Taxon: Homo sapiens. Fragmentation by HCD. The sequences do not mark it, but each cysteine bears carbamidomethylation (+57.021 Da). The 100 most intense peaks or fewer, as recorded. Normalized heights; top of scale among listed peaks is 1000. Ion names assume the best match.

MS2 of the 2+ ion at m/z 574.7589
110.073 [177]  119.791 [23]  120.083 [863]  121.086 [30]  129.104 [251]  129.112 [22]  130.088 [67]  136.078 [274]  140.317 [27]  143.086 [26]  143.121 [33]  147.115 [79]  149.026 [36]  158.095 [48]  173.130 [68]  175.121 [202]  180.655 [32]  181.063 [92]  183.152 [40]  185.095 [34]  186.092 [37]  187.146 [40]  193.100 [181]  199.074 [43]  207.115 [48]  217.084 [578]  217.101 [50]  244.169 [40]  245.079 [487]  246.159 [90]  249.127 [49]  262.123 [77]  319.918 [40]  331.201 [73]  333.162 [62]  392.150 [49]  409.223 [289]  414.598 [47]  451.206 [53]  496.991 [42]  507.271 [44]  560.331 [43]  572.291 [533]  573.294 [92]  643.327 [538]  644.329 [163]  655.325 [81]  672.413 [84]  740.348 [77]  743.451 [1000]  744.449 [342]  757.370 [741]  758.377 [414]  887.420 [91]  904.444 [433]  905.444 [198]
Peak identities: 120.083: immonium F; 757.370: y6; 217.084: a2; 643.327: y5; 572.291: y4; 245.079: b2; 904.444: y7; 758.377: y6 13C; 409.223: y3; 136.078: immonium Y; 175.121: y1; 905.444: y7 13C; 644.329: y5 13C; 573.294: y4 13C; 887.420: y7-NH3; 246.159: y2; 740.348: y6-NH3; 262.123: internal-FN; 333.162: internal-FNA; 392.150: b3; 158.095: y1-NH3; 121.086: immonium F 13C
Candidate: DEFNAYYAR (high)
Modified residues: none; Formula: C52H69N13O17; Mass error: +8.5 ppm; Share of listed intensity explained: 65%; Backbone bonds with an ion: 7 of 8; From protein: Bcl-2-like protein 11 (BCL2L11, O43521); Residues: 157-165